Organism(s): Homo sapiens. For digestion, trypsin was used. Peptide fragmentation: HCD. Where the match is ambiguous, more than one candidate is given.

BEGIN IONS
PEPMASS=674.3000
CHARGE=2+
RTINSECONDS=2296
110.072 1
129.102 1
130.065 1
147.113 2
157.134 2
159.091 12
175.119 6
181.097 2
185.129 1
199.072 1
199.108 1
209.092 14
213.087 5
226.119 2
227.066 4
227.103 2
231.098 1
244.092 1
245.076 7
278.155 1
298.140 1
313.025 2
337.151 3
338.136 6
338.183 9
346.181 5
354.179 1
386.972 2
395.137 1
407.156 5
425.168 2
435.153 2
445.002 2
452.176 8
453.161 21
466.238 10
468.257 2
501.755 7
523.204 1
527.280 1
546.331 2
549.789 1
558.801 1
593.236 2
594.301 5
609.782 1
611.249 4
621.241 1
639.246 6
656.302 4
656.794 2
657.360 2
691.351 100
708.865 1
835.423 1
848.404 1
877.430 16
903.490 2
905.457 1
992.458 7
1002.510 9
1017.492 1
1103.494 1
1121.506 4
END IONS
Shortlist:
  EPQ[Deamidated]DWPQQYR	secure
Modifications: deamidation on Q3
Precursor error: -2.7 ppm
Matched intensity: 70%
From protein: Melanoma-associated antigen E1 (MAGEE1, Q9HCI5)
Organism: Homo sapiens
Stretches of unproven order: none
Interpreted peaks: 175.119 is y1; 338.183 is y2; 466.238 is y3; 594.301 is y4; 691.351 is y5; 346.181 is y5++; 877.430 is y6; 992.458 is y7; 1121.506 is y8; 609.782 is y9++; 227.103 is b2; 1103.494 is y8-H2O; 209.092 is b2-H2O; 338.136 is b3-H2O; 453.161 is b4-H2O; 639.246 is b5-H2O; 199.108 is a2; 226.119 is internal-PQ; 245.076 is internal-Q[Deamidated]D; 354.179 is internal-PQQ; 159.091 is immonium W